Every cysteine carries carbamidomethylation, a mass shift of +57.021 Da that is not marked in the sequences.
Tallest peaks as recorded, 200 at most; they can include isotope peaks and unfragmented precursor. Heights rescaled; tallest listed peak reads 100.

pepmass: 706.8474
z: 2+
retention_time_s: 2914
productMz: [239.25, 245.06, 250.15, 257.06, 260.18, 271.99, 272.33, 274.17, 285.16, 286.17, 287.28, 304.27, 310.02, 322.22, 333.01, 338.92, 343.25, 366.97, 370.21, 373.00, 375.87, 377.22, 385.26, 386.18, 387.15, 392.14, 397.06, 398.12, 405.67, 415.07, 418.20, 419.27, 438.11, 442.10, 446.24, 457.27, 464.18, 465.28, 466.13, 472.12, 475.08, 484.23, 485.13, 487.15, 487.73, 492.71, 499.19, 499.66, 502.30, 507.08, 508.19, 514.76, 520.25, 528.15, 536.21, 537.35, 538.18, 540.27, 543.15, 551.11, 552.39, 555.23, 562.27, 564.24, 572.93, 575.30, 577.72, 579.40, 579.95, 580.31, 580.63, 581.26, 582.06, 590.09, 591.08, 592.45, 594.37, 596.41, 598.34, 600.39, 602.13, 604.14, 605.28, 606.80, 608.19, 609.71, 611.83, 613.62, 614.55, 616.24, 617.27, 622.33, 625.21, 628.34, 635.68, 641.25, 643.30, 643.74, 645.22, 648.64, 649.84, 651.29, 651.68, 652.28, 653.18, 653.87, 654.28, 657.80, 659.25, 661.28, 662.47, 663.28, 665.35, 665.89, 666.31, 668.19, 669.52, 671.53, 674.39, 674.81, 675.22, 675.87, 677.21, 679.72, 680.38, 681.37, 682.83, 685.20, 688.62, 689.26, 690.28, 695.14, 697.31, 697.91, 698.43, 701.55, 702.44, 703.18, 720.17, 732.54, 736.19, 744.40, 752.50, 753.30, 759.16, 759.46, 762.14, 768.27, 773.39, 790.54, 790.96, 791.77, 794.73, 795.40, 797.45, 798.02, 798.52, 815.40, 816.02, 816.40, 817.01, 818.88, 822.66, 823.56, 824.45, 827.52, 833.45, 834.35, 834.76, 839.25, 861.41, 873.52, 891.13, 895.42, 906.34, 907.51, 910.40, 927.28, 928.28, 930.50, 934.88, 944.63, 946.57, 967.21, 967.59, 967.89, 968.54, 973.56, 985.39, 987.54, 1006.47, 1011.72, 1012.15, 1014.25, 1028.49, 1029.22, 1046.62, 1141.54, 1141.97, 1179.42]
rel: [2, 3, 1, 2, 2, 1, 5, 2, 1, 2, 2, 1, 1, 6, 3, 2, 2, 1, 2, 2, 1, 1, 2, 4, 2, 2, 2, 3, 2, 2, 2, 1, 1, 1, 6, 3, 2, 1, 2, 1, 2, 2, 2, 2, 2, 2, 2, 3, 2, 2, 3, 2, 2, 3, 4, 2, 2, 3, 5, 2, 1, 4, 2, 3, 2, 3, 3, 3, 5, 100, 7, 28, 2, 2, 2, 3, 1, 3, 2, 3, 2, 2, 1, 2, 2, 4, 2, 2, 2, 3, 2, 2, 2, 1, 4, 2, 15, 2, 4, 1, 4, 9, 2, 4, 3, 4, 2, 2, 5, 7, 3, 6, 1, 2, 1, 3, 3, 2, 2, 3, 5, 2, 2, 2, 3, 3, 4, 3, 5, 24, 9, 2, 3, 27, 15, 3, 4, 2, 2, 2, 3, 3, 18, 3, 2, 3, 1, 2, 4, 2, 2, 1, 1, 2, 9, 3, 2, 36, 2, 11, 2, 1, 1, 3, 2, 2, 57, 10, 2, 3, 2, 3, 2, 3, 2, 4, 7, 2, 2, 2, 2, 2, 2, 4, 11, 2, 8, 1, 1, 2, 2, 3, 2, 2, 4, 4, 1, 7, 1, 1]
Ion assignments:
* 272.33 = y2 +PR
* 386.18 = y3 +N
* 580.31 = y5 +PP
* 651.29 = y6 +A
* 752.50 = y7 +T
* 823.56 = y8 +A
* 910.40 = y9 +S
* 967.59 = y10 +G
* 446.24 = b5
* 661.28 = b8 +GSA
* 833.45 = b10 +TA
* 1141.54 = b13 +PPN
* 643.30 = b8-H2O
* 744.40 = b9-H2O
* 815.40 = b10-H2O
* 697.91 = precursor-H2O++
* 662.47 = b8 isotope
* 834.35 = b10 isotope
Best candidate: SGGMIGSATAPPNPR
Probability: 99%
Elemental formula: C58H97N19O20S | Theoretical neutral mass: 1411.6878 Da | Matched intensity: 39% | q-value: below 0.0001 | Protein: Uncharacterized protein (AB1Y20_011361, A0AB34IPB8) | Organism: Prymnesium parvum | Residues the ladder does not order: S1-I5, P14-R15

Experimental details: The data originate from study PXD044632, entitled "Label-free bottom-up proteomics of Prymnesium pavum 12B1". Material from Prymnesium parvum was analysed. Lyophilized cells lysed in urea/SDS buffer, sonicated, reduced (DTT), alkylated (IAA), trypsin digested; nanoLC C18 (150 mm) 183-min gradient, Orbitrap Fusion positive mode, data-dependent HCD with ion-trap MS2. Experimental condition: strain: 12B1; material: lyophilized cell pellet; extract: tryptic peptides (urea/SDS lysate). The proteins underwent trypsin digestion. Spectra were acquired by CID fragmentation; the instrument was Orbitrap Fusion. Fragments were measured at unit resolution, so match them within 0.5 m/z.